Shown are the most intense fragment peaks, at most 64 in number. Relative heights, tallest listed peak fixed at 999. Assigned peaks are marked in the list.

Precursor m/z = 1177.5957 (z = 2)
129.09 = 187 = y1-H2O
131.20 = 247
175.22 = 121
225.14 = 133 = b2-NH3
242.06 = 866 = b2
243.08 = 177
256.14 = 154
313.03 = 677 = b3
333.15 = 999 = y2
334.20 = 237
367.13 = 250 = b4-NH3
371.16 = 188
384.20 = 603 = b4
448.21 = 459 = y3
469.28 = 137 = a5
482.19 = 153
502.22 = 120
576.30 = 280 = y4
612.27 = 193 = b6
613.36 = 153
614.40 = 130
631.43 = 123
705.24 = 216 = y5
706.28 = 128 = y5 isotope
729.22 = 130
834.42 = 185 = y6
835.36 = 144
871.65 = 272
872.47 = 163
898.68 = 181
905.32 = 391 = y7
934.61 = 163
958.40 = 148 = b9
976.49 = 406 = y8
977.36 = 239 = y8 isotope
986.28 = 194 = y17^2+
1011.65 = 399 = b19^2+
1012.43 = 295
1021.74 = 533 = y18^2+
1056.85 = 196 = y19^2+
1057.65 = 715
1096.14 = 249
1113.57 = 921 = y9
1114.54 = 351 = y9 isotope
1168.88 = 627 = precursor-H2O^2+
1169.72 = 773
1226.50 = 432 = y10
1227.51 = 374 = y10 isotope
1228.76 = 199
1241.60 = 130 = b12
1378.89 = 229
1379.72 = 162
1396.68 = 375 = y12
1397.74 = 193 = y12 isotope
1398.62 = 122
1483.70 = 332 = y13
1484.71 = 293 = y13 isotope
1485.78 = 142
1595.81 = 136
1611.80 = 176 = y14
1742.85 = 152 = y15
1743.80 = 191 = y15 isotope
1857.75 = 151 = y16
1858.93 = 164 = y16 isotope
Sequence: LQAALDMQSGIIHAAEEKDWK - very strong
Chemical formula: C103H164N28O33S; Monoisotopic mass: 2353.1736 Da; Intensity explained: 68%; Bond coverage: 17 of 20; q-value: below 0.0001; Observed mass: 2353.177 Da; Stretches of unproven order: L1-Q2, G10-I11, W20-K21

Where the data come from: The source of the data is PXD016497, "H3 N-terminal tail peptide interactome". Species: Xenopus laevis. Conditions of this sample: material: egg extract; extract: biotinylated H3.3 N-terminal tail peptide pull-down, streptavidin beads. Digestion was done with trypsin. Recorded with HCD fragmentation (instrument: Orbitrap Fusion). Fragment tolerance: 0.5 m/z.